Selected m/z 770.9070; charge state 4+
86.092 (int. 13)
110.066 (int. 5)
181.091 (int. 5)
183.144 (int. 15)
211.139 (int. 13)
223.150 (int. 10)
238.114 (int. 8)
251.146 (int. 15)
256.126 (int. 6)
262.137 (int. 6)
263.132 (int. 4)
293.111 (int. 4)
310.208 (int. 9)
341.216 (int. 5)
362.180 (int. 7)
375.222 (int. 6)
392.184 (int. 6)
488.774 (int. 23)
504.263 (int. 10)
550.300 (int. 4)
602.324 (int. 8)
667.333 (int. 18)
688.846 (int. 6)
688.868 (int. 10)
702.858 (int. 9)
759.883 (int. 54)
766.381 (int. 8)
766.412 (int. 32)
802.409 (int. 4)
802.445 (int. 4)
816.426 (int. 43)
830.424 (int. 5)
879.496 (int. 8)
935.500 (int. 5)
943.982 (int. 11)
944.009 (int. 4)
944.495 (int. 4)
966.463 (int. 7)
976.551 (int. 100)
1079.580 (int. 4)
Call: APTAWVRPPC(+57.02)PVWASRLQEHSPEPRR
Certainty: 0.60
Precursor neutral mass: 3079.599 Da
Fragment ions:
86.092 (int. 13) ?
110.066 (int. 5) ?
181.091 (int. 5) ?
183.144 (int. 15) ?
211.139 (int. 13) ?
223.150 (int. 10) ?
238.114 (int. 8) ?
251.146 (int. 15) ?
256.126 (int. 6) ?
262.137 (int. 6) ?
263.132 (int. 4) ?
293.111 (int. 4) ?
310.208 (int. 9) ?
341.216 (int. 5) ?
362.180 (int. 7) ?
375.222 (int. 6) ?
392.184 (int. 6) ?
488.774 (int. 23) b9²⁺
504.263 (int. 10) y8²⁺
550.300 (int. 4) ?
602.324 (int. 8) ?
667.333 (int. 18) ?
688.846 (int. 6) ?
688.868 (int. 10) ?
702.858 (int. 9) ?
759.883 (int. 54) b13²⁺
766.381 (int. 8) ?
766.412 (int. 32) precursor-H2O⁴⁺
802.409 (int. 4) ?
802.445 (int. 4) ?
816.426 (int. 43) ?
830.424 (int. 5) b15-NH3²⁺
879.496 (int. 8) b8
935.500 (int. 5) ?
943.982 (int. 11) ?
944.009 (int. 4) ?
944.495 (int. 4) ?
966.463 (int. 7) ?
976.551 (int. 100) b9
1079.580 (int. 4) ?

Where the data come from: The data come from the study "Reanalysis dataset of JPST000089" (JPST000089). The sample material stems from Homo sapiens. Conditions of this sample: strain: TIG-120; material: dermal fibroblast cells. Enzymatic digestion was performed using trypsin. Mass spectrometer used: TripleTOF 5600.